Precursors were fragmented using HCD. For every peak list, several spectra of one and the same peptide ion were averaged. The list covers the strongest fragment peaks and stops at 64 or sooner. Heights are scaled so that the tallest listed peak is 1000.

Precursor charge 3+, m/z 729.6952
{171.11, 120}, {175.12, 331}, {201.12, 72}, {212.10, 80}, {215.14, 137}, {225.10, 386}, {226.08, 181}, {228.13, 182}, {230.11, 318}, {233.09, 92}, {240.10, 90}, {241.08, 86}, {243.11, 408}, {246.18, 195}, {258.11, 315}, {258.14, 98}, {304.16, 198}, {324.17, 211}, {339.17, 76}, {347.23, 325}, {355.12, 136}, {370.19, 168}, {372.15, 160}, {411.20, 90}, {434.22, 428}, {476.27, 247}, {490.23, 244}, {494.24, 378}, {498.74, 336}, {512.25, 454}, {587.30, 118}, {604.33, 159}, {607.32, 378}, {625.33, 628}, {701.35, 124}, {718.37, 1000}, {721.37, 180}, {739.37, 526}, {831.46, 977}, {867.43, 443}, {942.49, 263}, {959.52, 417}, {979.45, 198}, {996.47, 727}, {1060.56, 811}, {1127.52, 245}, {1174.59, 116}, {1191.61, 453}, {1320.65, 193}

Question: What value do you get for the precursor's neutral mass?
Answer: Applying (m/z − 1.00728) × 3 yields 2186.064 Da.

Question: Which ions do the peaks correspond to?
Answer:
y2+	246.18
y3+	347.23
y4+	476.27
y5+	604.33
y6+	718.37
y7+	831.46
y8+	959.52
y9+	1060.56
y10+	1191.61
y11+	1320.65
b2+	225.10
b3+	324.17
b4+	411.20
b5+	512.25
b6+	625.33
b7+	739.37
b7++	370.19
b8+	867.43
b8++	434.22
b9+	996.47
b9++	498.74
b10+	1127.52
y5-NH3+	587.30
y6-NH3+	701.35
y8-NH3+	942.49
y10-NH3+	1174.59
b5-H2O+	494.24
b6-H2O+	607.32
b6-H2O++	304.16
b7-H2O+	721.37
b9-NH3+	979.45
b9-NH3++	490.23
internal TV	201.12
internal TQ-H2O	212.10
internal TL	215.14
internal LN	228.13
internal TQ	230.11
internal MT	233.09
internal QE-H2O	240.10
internal NQ	243.11
internal QE	258.11
internal NQE	372.15

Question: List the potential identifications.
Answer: HSVSTLNQEMTQLNQETVK [secure, 99%]